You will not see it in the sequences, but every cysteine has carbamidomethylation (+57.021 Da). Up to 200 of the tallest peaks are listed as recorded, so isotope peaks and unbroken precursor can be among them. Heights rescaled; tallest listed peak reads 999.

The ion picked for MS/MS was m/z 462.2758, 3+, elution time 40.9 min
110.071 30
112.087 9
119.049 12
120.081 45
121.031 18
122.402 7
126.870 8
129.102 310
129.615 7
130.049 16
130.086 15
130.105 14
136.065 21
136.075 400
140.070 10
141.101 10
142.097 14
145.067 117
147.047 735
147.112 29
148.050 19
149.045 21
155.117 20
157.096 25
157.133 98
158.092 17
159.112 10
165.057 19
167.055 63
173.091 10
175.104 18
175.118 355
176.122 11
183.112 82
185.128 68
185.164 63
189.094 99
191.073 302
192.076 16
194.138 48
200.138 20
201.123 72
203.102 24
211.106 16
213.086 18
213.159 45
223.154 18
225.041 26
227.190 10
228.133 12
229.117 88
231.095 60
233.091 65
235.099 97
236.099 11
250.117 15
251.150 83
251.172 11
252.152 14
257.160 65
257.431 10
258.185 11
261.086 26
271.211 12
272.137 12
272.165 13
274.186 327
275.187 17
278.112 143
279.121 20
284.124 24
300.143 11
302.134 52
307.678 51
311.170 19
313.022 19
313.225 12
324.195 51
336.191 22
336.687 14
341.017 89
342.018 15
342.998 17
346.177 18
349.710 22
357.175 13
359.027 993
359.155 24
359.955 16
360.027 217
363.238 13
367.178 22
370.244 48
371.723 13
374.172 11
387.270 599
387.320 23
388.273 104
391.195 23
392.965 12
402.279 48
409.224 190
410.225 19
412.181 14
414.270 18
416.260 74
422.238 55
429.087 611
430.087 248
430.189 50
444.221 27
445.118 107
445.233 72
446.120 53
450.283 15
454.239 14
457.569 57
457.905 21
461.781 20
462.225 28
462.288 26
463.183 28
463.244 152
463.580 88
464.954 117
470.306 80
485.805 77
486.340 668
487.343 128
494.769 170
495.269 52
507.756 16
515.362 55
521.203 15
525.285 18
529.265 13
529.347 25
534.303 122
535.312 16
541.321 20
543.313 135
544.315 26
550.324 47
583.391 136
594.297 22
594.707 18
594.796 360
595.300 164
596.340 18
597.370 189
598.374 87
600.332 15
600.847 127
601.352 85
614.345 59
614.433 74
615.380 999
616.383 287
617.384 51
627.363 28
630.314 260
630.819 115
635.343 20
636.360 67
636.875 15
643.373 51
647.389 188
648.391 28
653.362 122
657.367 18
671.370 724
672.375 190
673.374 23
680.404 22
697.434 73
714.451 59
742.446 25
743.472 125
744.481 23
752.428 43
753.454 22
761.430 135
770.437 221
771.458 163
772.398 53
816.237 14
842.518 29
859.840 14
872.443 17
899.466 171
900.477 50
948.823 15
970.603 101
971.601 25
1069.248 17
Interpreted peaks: Imm-R-NH3 112.087 | y1-NH3 158.092 | y1 175.118 | y1 M+1 176.122 | y3 2+ 194.138 | int. AGV 228.133 | y2-NH3 257.160 | y2 274.186 | y2 M+1 275.187 | int. ATE-H2O 284.124 | int. ATE 302.134 | b6 2+ 307.678 | b3 313.225 | b7 2+ 336.191 | int. EAGV 357.175 | int. TEAG 359.155 | y3-NH3 370.244 | y3 387.270 | y3 M+1 388.273 | b4 414.270 | y4 486.340 | y4 M+1 487.343 | b5 543.313 | b5 M+1 544.315 | b6-H2O 596.340 | y5-H2O 597.370 | y5-H2O M+1 598.374 | b6 614.345 | y5 615.380 | y5 M+1 616.383 | y5 M+2 617.384 | a7 643.373 | b7-H2O 653.362 | b7 671.370 | b7 M+1 672.375 | b7 M+2 673.374 | y6 714.451 | a8 742.446 | b8-H2O 752.428 | y7-H2O 753.454 | b8 770.437
Best match: KLATEAGVEVIVR
How sure: very high
Modifications: none
Chemical formula: C61H109N17O19
Explained intensity: 35%
Taxon: Homo sapiens
Order not shown by the fragments: K1-A3

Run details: Sample organism: Homo sapiens. Digestion enzyme: trypsin. Precursors were fragmented using HCD.